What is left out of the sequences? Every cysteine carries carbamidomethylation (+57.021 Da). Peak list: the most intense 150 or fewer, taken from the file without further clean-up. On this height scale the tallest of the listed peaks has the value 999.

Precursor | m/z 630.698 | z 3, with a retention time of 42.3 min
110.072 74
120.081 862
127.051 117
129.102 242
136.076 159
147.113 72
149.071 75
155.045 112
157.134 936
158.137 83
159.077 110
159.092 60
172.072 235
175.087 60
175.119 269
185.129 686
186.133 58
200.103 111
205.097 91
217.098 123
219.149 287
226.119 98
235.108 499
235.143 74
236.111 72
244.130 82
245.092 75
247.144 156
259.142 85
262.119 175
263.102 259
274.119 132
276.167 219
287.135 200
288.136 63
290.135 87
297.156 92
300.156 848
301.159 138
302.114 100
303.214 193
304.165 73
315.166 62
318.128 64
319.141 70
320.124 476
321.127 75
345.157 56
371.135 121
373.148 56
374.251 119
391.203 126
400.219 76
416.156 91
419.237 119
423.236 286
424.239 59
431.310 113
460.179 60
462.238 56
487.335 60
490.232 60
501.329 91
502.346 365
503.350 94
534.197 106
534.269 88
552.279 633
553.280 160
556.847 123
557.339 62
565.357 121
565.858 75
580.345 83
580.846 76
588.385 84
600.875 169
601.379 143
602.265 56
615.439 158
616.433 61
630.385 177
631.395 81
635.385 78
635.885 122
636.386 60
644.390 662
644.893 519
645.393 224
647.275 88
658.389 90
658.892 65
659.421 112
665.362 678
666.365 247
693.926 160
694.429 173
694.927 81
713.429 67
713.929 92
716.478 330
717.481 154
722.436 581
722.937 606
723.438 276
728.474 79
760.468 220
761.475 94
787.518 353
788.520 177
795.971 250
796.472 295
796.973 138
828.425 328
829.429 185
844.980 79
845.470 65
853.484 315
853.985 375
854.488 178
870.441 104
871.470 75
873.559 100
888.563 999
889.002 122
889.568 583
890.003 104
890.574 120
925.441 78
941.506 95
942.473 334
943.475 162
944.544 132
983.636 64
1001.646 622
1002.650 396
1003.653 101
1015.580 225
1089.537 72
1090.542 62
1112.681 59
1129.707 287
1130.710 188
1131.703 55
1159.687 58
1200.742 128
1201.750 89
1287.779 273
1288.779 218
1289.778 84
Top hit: LADFGVSAQITATIAKRK (0.99)
Mods: none
Calculated monoisotopic mass: 1889.0734 Da
Share of listed intensity explained: 64%
Source protein: Mitogen-activated protein kinase kinase kinase kinase 3 (MAP4K3, Q8IVH8)
Position in protein: 152-169
Protein's organism: Homo sapiens
Precursor neutral mass: 1889.072 Da
Fragment matches: 147.113 y1, 303.214 y2, 431.310 y3, 502.346 y4, 716.478 y6, 787.518 y7, 888.563 y8, 1001.646 y9, 501.329 y9(2+), 1129.707 y10, 565.357 y10(2+), 1200.742 y11, 600.875 y11(2+), 1287.779 y12, 644.390 y12(2+), 693.926 y13(2+), 722.436 y14(2+), 795.971 y15(2+), 853.484 y16(2+), 889.002 y17(2+), 185.129 b2, 300.156 b3, 129.102 y1-H2O, 983.636 y9-H2O, 1112.681 y10-NH3, 556.847 y10-NH3(2+), 635.385 y12-H2O(2+), 713.429 y14-H2O(2+), 713.929 y14-NH3(2+), 157.134 a2, 159.077 int(SA), 200.103 int(AQ), 205.097 int(FG), 226.119 int(GVS-H2O), 235.108 int(DF-CO), 244.130 int(GVS), 263.102 int(DF), 287.135 int(SAQ), 304.165 int(FGV), 315.166 int(GVSA), 320.124 int(DFG), 400.219 int(SAQI), 120.081 immonium F, 158.137 a2 13C, 186.133 b2 13C, 236.111 int(DF-CO) 13C, 288.136 int(SAQ) 13C, 301.159 b3 13C, 321.127 int(DFG) 13C, 503.350 y4 13C, 565.858 y10(2+) 13C, 601.379 y11(2+) 13C, 644.893 y12(2+) 13C, 645.393 y12(2+) 13C2, 694.429 y13(2+) 13C, 694.927 y13(2+) 13C2, 717.481 y6 13C, 722.937 y14(2+) 13C, 723.438 y14(2+) 13C2, 788.520 y7 13C, 796.472 y15(2+) 13C, 796.973 y15(2+) 13C2, 853.985 y16(2+) 13C, 854.488 y16(2+) 13C2, 889.568 y8 13C, 890.574 y8 13C2, 1002.650 y9 13C, 1003.653 y9 13C2, 1130.710 y10 13C, 1201.750 y11 13C, 1288.779 y12 13C, 1289.778 y12 13C2

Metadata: The origin of the sample is Homo sapiens. The sample was digested using trypsin. Precursor fragmentation: HCD.